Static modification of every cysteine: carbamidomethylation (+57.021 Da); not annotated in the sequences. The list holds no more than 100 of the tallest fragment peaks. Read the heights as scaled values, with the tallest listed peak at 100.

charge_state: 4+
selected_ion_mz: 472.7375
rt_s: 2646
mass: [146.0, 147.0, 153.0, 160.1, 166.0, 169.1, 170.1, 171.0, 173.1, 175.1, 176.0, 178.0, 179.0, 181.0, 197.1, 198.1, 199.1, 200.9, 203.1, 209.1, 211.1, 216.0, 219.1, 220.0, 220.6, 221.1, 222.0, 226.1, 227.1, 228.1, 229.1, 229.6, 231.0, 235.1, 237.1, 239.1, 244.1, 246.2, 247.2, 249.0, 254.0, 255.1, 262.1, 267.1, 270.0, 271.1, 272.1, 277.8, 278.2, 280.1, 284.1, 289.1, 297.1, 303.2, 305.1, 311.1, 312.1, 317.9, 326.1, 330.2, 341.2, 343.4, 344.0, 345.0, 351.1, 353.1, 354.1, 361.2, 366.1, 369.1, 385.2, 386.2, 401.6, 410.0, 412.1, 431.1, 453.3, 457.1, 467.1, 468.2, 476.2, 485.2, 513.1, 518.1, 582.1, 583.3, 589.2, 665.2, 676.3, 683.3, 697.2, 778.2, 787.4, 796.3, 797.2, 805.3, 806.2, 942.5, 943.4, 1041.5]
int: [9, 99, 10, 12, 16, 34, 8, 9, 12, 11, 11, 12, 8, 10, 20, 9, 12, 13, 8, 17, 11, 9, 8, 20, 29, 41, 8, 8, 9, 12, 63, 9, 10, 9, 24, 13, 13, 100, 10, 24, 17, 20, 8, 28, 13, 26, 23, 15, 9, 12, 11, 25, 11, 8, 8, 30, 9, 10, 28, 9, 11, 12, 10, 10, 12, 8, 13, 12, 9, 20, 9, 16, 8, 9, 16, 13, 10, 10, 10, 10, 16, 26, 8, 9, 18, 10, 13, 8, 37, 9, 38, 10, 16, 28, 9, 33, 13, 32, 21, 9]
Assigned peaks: {"y1": 147.0, "y2": 246.2, "y3": 361.2, "y4": 476.2, "y5": 589.2, "y6": 676.3, "y7": 805.3, "y8": 942.5, "y9": 1041.5, "b2": 289.1, "b3": 386.2, "b4": 485.2, "y2-H2O": 228.1, "y2-NH3": 229.1, "y7-H2O": 787.4, "b2-H2O": 271.1, "b3-NH3": 369.1, "b6-NH3": 683.3, "y7 M+1": 806.2, "y8 M+1": 943.4}
Proposed sequence: CKPVNTFVHESLDDVK (confidence 99%)
Modifications: only the fixed ones; Molecular formula: C82H130N22O27S; Matched intensity: 36%; Bonds covered: 12 of 15; Observed mass: 1886.921 Da

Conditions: The proteins underwent trypsin digestion. The peptide ions were fragmented by HCD. Low-resolution MS/MS; allow 0.5 m/z on fragment masses.